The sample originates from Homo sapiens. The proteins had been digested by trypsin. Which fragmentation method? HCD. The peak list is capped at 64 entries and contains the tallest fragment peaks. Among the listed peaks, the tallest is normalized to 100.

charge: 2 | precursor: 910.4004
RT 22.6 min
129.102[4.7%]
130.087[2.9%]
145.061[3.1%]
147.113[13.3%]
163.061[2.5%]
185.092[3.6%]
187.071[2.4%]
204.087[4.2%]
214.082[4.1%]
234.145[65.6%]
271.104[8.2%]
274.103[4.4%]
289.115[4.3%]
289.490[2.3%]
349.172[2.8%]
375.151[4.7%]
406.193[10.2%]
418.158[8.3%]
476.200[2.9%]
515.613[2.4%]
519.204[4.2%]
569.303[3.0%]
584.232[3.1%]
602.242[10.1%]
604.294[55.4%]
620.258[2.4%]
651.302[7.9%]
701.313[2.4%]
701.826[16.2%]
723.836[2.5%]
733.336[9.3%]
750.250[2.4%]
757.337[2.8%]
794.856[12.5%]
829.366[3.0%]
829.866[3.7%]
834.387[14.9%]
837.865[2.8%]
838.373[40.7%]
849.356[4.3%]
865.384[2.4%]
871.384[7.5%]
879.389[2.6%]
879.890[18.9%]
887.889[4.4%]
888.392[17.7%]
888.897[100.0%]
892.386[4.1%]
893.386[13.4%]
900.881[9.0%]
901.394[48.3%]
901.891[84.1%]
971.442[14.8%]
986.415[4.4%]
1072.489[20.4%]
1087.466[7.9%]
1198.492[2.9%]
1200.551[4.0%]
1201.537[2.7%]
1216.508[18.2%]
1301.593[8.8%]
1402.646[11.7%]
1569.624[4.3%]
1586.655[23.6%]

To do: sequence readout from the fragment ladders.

Neutral mass 1818.786 Da (precursor m/z 910.4004, 2+).

We read the y series from the C-terminus, starting from water plus a proton (19.018):
y1 147.113: +128.095 = K
y2 234.145: +87.032 = S
y3 349.172: +115.027 = D
y4 406.193: +57.021 = G
y6 604.294: +198.101 = a gap that may be P + T (this step gives no order)
y7 733.336: +129.042 = E
y8 834.387: +101.051 = T
y9 971.442: +137.055 = H
y10 1072.489: +101.047 = T
y11 1200.551: +128.062 = Q
y12 1301.593: +101.042 = T
y13 1402.646: +101.053 = T
Remaining mass between the last y ion and MH+: 417.15 = a stretch of undetermined residues

Reading from the N-terminal end, the b series starts at a proton (1.007):
b? 145.061: +144.054 = a gap that may be G + S (this step gives no order)
b? 289.115: +144.054 = a gap that may be G + S (this step gives no order)
b? 418.158: +129.043 = E
b? 519.204: +101.046 = T
b? 620.258: +101.054 = T
b? 849.356: +229.098 = a gap that may be Q + T (this step gives no order)
b? 986.415: +137.059 = H
b? 1087.466: +101.051 = T
b? 1216.508: +129.042 = E
b? 1586.655: +370.147 = a stretch of undetermined residues
Interval from the last b ion to the full peptide (MH+ less H2O): 215.13 = a gap that may be K + S (this step gives no order)

From these steps alone: (144.054 Da)(144.054 Da)ETTQTHTE(198.101 Da)GDSK.

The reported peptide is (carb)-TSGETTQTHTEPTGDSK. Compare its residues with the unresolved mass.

Gap 144.054 -> (carb)-T (144.053)
Gap 144.054 -> SG (144.053)
Gap 198.101 -> PT (198.100)
Its calculated mass is 1818.787 Da, and the precursor gives 1818.786.

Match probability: 99%
Ions assigned: 147.113: y1 +K; 234.145: y2 +S; 349.172: y3 +D; 406.193: y4 +G; 604.294: y6 +PT; 733.336: y7 +E; 834.387: y8 +T; 971.442: y9 +H; 1072.489: y10 +T; 1200.551: y11 +Q; 1301.593: y12 +T; 651.302: y12++; 1402.646: y13 +T; 701.826: y13++; 794.856: y15++ +GE; 838.373: y16++ +S; 145.061: b1 +(carb)-T; 289.115: b3 +SG; 418.158: b4 +E; 519.204: b5 +T; 620.258: b6 +T; 849.356: b8 +QT; 986.415: b9 +H; 1087.466: b10 +T; 1216.508: b11 +E; 1586.655: b15; 129.102: y1-H2O; 130.087: y1-NH3; 757.337: y14-H2O++; 829.366: y16-H2O++; 829.866: y16-NH3++; 214.082: b2-H2O; 271.104: b3-H2O; 602.242: b6-H2O; 1198.492: b11-H2O; 1569.624: b15-NH3; 901.394: parent-H2O++; 901.891: parent-NH3++; 187.071: internal GE; 274.103: internal SGE; 375.151: internal SGET